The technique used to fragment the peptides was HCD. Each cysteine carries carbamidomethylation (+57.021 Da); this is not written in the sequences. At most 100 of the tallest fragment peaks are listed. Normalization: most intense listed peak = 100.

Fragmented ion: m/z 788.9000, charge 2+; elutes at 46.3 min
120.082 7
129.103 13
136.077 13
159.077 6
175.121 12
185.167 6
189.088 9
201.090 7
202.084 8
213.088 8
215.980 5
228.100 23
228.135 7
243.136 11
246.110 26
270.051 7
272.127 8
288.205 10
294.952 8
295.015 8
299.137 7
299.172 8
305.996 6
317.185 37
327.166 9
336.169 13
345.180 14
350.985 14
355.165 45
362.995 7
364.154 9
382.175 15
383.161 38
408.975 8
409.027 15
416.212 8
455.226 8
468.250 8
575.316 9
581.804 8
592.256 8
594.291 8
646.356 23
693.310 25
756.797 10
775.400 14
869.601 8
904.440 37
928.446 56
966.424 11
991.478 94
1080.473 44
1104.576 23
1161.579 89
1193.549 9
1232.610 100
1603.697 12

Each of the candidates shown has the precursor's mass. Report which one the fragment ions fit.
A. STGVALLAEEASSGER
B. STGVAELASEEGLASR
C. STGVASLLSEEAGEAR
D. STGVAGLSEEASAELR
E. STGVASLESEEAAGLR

D (STGVAGLSEEASAELR).

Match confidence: 99%
What each peak is: 1232.610 -> y12, 991.478 -> y9, 1161.579 -> y11, 317.185 -> a4, 904.440 -> y8, 246.110 -> b3, 228.100 -> b3-H2O, 1104.576 -> y10, 646.356 -> y6, 345.180 -> b4, 775.400 -> y7, 175.121 -> y1, 243.136 -> EL internal, 288.205 -> y2, 189.088 -> b2, 575.316 -> y5, 327.166 -> b4-H2O, 455.226 -> b6-H2O, 416.212 -> b5, 201.090 -> EA internal, 228.135 -> GVA internal, 159.077 -> TG internal